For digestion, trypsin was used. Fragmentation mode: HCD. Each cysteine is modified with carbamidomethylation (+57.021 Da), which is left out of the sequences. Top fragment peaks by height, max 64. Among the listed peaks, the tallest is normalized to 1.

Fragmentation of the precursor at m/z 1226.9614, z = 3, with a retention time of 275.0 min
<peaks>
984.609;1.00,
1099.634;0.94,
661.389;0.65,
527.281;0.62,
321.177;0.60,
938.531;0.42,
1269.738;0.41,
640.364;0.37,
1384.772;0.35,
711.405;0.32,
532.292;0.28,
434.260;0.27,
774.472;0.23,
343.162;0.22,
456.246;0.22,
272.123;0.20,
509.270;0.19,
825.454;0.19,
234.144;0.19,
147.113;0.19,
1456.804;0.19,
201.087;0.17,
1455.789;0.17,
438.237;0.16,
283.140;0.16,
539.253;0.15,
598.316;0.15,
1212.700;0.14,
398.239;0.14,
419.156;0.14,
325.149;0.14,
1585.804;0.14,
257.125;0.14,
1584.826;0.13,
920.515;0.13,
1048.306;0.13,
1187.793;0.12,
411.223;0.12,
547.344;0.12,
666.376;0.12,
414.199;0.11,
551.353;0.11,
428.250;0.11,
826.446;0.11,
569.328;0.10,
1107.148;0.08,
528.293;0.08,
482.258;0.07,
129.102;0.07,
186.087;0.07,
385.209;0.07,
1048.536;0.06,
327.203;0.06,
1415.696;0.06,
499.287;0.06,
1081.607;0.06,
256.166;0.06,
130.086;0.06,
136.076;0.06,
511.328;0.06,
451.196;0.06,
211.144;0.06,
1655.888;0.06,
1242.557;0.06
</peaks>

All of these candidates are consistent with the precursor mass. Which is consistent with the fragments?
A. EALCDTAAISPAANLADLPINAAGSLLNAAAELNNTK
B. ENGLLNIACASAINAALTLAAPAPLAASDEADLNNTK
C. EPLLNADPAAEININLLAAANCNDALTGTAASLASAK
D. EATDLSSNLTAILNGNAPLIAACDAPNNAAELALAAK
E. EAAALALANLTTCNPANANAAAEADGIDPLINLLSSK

Answer: E
Looking at matched b and y ions, we get 2 for A, 5 for B, 1 for C, 2 for D and 22 for E.

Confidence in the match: 0.99
Peaks accounted for:
y1-H2O: 129.102
y1-NH3: 130.086
y1: 147.113
internal AN: 186.087
b2: 201.087
internal PL: 211.144
y2: 234.144
internal AAL: 256.166
internal ANA: 257.125
b3: 272.123
internal NPA: 283.140
y3: 321.177
b4-H2O: 325.149
internal AAAL: 327.203
b4: 343.162
a5: 428.250
y4: 434.260
b5-H2O: 438.237
b5: 456.246
a6: 499.287
b6-H2O: 509.270
b6: 527.281
internal PANANA: 539.253
y5: 547.344
internal PLINL: 551.353
b7: 640.364
y6: 661.389
b8: 711.405
y7: 774.472
b9: 825.454
b10-H2O: 920.515
b10: 938.531
y9: 984.609
y10: 1099.634
y12: 1269.738
y13: 1384.772
y14: 1455.789
y14 M+1: 1456.804
y16: 1655.888